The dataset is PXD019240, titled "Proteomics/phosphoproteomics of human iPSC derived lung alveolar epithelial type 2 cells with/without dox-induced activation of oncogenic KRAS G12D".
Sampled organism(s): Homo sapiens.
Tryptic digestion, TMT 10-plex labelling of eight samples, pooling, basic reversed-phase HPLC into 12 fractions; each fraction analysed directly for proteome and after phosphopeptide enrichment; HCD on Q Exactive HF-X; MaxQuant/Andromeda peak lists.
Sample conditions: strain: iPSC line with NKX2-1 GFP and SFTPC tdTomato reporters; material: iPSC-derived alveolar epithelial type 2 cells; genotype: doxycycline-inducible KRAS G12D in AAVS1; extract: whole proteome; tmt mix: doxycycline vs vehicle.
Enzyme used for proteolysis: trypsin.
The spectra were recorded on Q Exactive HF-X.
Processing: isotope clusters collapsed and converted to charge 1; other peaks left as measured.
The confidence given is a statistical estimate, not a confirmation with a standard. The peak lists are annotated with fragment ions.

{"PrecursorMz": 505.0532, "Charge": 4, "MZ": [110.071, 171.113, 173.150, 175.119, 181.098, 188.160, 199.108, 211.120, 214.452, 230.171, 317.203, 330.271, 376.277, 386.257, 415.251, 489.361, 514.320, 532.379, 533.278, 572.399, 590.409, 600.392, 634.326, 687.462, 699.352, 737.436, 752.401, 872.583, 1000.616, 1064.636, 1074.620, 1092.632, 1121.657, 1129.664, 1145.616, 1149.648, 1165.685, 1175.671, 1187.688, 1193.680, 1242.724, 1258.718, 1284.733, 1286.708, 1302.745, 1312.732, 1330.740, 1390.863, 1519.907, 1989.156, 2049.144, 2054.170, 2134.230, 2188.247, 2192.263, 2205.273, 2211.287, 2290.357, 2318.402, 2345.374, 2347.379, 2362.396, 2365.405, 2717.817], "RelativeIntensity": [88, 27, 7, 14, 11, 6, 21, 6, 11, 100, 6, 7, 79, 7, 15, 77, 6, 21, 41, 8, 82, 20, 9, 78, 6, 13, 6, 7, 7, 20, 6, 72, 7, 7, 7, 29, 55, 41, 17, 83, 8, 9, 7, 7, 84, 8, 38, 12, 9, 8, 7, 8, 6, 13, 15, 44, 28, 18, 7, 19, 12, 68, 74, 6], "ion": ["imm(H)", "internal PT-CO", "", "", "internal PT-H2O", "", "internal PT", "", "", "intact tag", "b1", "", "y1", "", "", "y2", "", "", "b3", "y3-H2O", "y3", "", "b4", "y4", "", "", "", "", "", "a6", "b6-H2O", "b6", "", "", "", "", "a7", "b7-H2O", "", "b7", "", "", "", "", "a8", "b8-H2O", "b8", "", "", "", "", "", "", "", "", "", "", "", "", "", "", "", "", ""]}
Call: [TMT6plex]-STDTTK[TMT6plex]THPTIK[TMT6plex]
Confidence in the match: 99%
Share of listed intensity explained: 63%
From protein: Transcription factor p65 (RELA, Q04206)
Organism: Homo sapiens
Precursor neutral mass: 2016.184 Da